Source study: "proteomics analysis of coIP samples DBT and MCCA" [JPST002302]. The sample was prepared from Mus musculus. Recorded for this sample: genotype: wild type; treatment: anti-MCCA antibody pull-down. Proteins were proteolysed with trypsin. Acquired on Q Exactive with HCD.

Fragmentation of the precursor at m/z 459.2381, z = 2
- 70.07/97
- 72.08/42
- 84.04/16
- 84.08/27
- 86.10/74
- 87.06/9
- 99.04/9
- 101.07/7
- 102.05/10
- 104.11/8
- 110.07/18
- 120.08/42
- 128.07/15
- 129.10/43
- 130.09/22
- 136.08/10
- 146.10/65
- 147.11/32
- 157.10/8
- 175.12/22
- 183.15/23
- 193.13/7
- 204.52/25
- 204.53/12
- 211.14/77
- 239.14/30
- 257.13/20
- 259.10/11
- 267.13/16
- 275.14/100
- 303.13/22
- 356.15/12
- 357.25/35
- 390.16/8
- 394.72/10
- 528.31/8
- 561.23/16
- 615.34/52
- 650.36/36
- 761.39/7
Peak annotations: y1 147.11, y3 357.25, y5 528.31, y6 615.34, b2 303.13, b3 390.16, b5 561.23, y1-H2O 129.10, y1-NH3 130.09, a1 128.07, a2 275.14, int. PI-CO 183.15, int. PI 211.14, int. SGN 259.10, int. SGNP 356.15, immonium P 70.07, immonium E-H2O 84.04, immonium K-NH3 84.08, immonium L/I 86.10, immonium N 87.06, immonium E 102.05, immonium F 120.08
Plausible peptides: {"(+26.02)-EFSGNPIK": "fair"}